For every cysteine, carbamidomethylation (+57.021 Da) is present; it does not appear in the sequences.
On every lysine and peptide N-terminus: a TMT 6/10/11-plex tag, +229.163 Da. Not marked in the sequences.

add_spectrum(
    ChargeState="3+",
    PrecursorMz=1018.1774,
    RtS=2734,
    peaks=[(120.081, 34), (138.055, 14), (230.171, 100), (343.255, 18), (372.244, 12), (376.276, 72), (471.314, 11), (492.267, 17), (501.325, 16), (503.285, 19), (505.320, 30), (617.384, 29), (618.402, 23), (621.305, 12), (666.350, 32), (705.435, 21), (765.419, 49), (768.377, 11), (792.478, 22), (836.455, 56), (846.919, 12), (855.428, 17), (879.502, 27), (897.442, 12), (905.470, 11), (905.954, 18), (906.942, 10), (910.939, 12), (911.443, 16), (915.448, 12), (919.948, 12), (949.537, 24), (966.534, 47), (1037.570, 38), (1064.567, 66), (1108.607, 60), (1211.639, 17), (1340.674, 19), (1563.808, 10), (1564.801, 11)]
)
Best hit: LCYVALDFEQEM(ox)ATVASSSSLEK (prob. 99%)
Mods: oxidation on M12
Chemical formula: C127[13C]8H216N28[15N]2O45S2
Error: -2.7 ppm
Share of listed intensity explained: 66%
Backbone bonds with an ion: 16 of 22
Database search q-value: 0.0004
Protein: POTE ankyrin domain family member F (POTEF, A5A3E0)
Position in protein: 916-938
Species: Homo sapiens
Measured neutral mass: 3051.510 Da
Order taken from the database: Q10-V15
Marked peaks: 230.171: intact tag; 376.276: y(1); 1064.567: b(7); 836.455: b(5); 765.419: b(4); 966.534: y(7); 1037.570: y(8); 120.081: Imm-F; 666.350: b(3); 505.320: y(2); 879.502: y(6); 949.537: b(6); 618.402: y(3); 705.435: y(4); 1340.674: b(9); 503.285: b(2); 343.255: b(1); 1211.639: b(8)

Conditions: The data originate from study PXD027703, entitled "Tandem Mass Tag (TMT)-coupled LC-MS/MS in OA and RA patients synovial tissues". Species: Homo sapiens. Recorded for this sample: run type: fraction series; material: synovial tissue; mixed groups: rheumatoid arthritis pools and osteoarthritis pools; extract: high pH reversed-phase peptide fraction. The proteins were cleaved with trypsin. Tandem mass spectra were obtained on Q Exactive by means of HCD fragmentation.